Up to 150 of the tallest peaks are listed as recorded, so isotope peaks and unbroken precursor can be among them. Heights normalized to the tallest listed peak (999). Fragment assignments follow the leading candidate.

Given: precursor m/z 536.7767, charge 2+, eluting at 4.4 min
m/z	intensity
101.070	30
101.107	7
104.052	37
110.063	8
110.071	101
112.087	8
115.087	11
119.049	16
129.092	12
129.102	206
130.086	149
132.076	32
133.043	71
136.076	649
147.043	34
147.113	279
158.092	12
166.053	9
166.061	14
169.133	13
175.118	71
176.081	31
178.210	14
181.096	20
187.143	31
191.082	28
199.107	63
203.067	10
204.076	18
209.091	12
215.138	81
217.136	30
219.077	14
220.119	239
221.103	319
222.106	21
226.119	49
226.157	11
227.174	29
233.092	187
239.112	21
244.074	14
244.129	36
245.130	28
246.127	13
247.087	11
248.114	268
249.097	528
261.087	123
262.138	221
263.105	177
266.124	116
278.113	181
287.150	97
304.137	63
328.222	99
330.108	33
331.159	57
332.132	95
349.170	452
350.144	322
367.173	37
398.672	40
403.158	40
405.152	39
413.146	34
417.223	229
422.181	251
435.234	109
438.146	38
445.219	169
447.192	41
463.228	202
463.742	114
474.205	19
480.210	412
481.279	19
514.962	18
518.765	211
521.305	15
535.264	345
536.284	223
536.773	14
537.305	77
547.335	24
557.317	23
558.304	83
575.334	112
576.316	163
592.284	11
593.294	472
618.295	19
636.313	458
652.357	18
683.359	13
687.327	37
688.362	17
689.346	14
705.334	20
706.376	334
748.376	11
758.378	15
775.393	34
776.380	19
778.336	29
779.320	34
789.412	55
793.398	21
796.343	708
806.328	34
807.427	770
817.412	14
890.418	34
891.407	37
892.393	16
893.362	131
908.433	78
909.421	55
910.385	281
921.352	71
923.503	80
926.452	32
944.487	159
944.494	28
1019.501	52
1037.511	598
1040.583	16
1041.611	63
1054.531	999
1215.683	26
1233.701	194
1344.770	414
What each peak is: 101.070 -> a1; 101.107 -> Imm-K; 104.052 -> Imm-M; 110.071 -> Imm-H; 129.102 -> y1-H2O; 130.086 -> y1-NH3; 147.113 -> y1; 244.129 -> y2-H2O; 248.114 -> b2-H2O; 249.097 -> b2-NH3; 262.138 -> y2; 266.124 -> b2; 328.222 -> internal-TIL; 331.159 -> y3-H2O; 349.170 -> y3; 350.144 -> b3-NH3; 367.173 -> b3; 447.192 -> internal-LMSD; 463.228 -> b4-NH3; 463.742 -> y8-H2O^2; 480.210 -> y4; 536.773 -> precursor^2; 575.334 -> b5-H2O; 576.316 -> b5-NH3; 593.294 -> y5; 688.362 -> y6-H2O; 689.346 -> y6-NH3; 706.376 -> y6; 789.412 -> y7-H2O; 793.398 -> b7-H2O; 807.427 -> y7; 908.433 -> b8-H2O; 909.421 -> b8-NH3; 944.487 -> y8
Call: QHTILMSDK, 0.99
Mods: none | Formula: C45H77N13O15S | Theoretical neutral mass: 1071.5383 Da | Precursor error: +0.5 ppm | Matched intensity: 38% | Bond coverage: 8 of 8 | Observed mass: 1071.539 Da
Probably co-isolated: YNC(cam)TLC(cam)SR/2 at m/z 537.23, with 175.118 -> y1; 278.113 -> b2; 422.181 -> y3; 438.146 -> b3; 535.264 -> y4; 636.313 -> y5; 796.343 -> y6; 910.385 -> y7

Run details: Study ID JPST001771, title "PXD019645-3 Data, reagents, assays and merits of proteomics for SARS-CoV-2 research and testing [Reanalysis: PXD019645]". Recorded for this sample: material: cells. The proteins were cleaved with trypsin. The measurements were made on Orbitrap Fusion Lumos.